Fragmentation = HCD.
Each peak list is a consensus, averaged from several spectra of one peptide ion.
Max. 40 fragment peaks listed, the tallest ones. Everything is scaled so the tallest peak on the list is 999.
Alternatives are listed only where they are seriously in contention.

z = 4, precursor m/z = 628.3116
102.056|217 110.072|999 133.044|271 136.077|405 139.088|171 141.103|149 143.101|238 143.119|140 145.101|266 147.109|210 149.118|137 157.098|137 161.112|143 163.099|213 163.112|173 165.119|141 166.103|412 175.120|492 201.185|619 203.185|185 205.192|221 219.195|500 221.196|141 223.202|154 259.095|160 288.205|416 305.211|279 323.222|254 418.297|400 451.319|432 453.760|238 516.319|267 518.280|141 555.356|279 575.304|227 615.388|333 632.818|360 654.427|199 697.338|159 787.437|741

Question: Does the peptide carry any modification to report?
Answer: Yes - an iTRAQ 8-plex tag on the N-terminus, deamidation on N8 and carbamidomethylation on C10.

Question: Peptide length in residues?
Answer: Its length is 19 residues.

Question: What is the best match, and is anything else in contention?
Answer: (itraq8)-LHVHDENN(deam)EC(cam)GIGDVVEIR 0.90; or (itraq8)-LHVHDEN(deam)NEC(cam)GIGDVVEIR 0.10
Positional isomers that this scan does not fully resolve.

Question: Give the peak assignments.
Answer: E immonium at 102.06; H immonium at 110.07; C(cam) immonium at 133.04; y1 at 175.12; y2 at 288.21; intact tag at 305.21; b1 at 418.30; b5++ at 453.76; y4 at 516.32; b6++ at 518.28; b2 at 555.36; b7++ at 575.30; y5 at 615.39; b8++ at 632.82; b3 at 654.43; b9++ at 697.34; y7 at 787.44

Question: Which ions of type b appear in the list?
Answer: b1, b2, b3, b5, b6, b7, b8 and b9.